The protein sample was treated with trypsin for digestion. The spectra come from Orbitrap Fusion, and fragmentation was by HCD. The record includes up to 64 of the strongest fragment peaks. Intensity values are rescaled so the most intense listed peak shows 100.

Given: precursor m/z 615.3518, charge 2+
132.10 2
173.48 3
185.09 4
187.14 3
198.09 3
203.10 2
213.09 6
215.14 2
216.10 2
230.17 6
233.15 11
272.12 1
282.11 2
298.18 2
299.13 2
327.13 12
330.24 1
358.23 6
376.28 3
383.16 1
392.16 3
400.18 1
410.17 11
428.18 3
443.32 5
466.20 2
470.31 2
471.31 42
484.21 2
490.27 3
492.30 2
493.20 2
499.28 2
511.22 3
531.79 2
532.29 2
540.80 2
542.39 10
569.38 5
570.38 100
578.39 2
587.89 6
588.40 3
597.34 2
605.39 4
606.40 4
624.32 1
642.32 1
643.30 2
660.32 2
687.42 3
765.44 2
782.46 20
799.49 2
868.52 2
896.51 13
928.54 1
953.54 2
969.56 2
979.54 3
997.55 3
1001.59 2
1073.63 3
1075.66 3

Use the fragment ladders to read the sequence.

The precursor ion at m/z 615.3518 carries charge 2+, so its neutral mass is 1228.689 Da.

For the y series, read from the C-terminus and start from water plus a proton (19.018):
y1 132.10: +113.08 = L/I
y2 233.15: +101.05 = T
y ion 660.32: +427.17 = a stretch that the mass alone does not identify
Remaining mass between the last y ion and MH+: 569.38 = a stretch that the mass alone does not identify

b series, N-terminal end first, starting from the mass of a proton (1.007):
b ion 358.23: +357.22 = maybe Q, or A + G, after taking off the terminal +229.16; order not shown
b ion 471.31: +113.08 = L/I
b ion 570.38: +99.07 = V
b ion 782.46: +212.08 = maybe D + P; order not shown
b ion 896.51: +114.05 = N
b ion 997.55: +101.04 = T
Taking water and the last b ion from MH+ leaves 214.14 = maybe L/I + T; order not shown

These steps get as far as <357.22>LV<212.08>NTTL, leaving the gaps open. Mass does not tell L from I, so L stands for either.

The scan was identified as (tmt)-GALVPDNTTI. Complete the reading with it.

- (tmt)-GA: calculated 357.222, observed 357.22
- PD: calculated 212.080, observed 212.08
Calculated mass 1228.687 Da; observed 1228.689 Da.

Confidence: 0.99
Fragment annotation: 132.10 y1, 233.15 y2, 660.32 y6, 358.23 b2, 471.31 b3, 570.38 b4, 782.46 b6, 896.51 b7, 997.55 b8, 215.14 y2-H2O, 642.32 y6-H2O, 643.30 y6-NH3, 979.54 b8-H2O, 330.24 a2, 443.32 a3, 542.39 a4, 969.56 a8, 185.09 internal PD-CO, 198.09 internal NT-H2O, 203.10 internal TT, 213.09 internal PD, 216.10 internal NT, 327.13 internal PDN, 428.18 internal PDNT, 230.17 cleaved tag